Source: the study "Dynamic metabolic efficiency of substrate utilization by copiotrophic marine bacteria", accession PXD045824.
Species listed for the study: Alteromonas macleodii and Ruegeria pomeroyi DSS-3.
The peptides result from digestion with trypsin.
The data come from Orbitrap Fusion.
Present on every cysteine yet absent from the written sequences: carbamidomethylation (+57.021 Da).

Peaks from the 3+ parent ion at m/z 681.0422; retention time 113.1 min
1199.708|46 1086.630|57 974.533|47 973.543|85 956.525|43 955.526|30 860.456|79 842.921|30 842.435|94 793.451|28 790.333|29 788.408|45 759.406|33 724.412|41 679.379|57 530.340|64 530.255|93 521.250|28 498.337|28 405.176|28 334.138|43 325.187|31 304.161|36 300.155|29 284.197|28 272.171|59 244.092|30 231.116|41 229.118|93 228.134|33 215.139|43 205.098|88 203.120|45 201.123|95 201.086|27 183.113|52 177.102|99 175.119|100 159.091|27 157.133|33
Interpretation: LDLNSEGLLLLTNDGAVKR
ID confidence: 90%
Molecular formula: C88H153N25O30 | Monoisotopic mass: 2040.1215 Da | Error: -8.2 ppm | Protein match: Pseudouridine synthase (SPO2984, Q5LP66) | Organism: Ruegeria pomeroyi
Identified fragments:
175.119  y1
201.123  a2
215.139  int LT
228.134  int LN
229.118  b2
244.092  int DGA
284.197  int GLL
300.155  int EGL
530.340  y5
759.406  y7
793.451  y15^2+
842.435  b8
860.456  y8
956.525  y9-NH3
973.543  y9
1086.630  y10
1199.708  y11